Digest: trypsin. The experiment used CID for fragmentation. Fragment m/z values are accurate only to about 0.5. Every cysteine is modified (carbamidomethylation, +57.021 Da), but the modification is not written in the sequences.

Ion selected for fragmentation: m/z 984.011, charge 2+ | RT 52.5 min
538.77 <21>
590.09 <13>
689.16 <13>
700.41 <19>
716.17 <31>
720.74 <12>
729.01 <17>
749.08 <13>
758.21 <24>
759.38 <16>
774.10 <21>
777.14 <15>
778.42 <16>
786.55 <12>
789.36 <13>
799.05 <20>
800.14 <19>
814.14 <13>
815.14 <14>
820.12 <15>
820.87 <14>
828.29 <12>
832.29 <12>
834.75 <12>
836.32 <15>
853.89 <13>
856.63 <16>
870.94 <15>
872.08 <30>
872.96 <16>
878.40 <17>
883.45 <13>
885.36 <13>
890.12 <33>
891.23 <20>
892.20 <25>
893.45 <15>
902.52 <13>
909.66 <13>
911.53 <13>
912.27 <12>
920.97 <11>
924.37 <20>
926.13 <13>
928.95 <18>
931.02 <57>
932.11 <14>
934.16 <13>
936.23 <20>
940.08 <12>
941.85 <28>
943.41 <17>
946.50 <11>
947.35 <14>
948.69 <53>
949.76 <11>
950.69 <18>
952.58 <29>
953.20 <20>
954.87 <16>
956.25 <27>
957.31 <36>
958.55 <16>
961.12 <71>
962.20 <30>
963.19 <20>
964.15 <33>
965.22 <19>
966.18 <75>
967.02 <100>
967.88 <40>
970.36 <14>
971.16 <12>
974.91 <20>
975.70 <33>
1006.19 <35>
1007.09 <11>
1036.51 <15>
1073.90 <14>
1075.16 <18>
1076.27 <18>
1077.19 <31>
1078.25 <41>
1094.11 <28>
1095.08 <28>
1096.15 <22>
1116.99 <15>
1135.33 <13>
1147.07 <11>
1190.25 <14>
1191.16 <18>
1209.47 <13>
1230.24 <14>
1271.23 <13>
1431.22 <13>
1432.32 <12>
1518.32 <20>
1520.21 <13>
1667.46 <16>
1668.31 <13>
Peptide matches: unidentified
Measured neutral mass: 1966.007 Da